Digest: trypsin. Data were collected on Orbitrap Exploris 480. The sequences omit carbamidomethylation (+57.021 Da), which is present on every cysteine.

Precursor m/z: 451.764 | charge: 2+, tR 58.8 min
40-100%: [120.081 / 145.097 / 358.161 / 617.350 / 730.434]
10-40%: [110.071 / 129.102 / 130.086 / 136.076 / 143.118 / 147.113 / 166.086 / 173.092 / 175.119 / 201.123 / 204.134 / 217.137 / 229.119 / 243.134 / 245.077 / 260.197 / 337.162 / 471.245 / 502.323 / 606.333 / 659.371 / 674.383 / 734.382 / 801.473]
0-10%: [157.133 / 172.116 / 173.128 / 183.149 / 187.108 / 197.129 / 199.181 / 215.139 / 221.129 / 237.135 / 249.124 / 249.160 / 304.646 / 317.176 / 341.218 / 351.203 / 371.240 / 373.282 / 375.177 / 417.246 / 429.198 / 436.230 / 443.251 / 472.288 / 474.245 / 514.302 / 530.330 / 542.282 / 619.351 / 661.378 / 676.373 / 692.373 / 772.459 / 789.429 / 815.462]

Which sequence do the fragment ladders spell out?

With m/z 451.764 and charge 2+, the precursor has a neutral mass of 901.513 Da.

For the y series, read from the C-terminus and start from water plus a proton (19.018):
y1 147.113: +128.095 = K
y2 260.197: +113.084 = L/I
y3 373.282: +113.085 = L/I
y4 502.323: +129.041 = E
y5 617.350: +115.027 = D
y6 730.434: +113.084 = L/I
y7 801.473: +71.039 = A
Whole peptide (MH+) minus the last y ion: 101.05 = T

Sequence matched: TALDELIK (theoretical mass 901.512 Da). Caveat: nothing in these steps tells L from I.

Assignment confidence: 0.99
Fragment matches:
* 129.102 = y1-H2O
* 130.086 = y1-NH3
* 145.097 = a2
* 147.113 = y1
* 173.092 = b2
* 260.197 = y2
* 358.161 = internal-LDE
* 373.282 = y3
* 429.198 = internal-ALDE
* 443.251 = p-NH3++
* 471.245 = internal-LDEL
* 502.323 = y4
* 617.350 = y5
* 730.434 = y6
* 801.473 = y7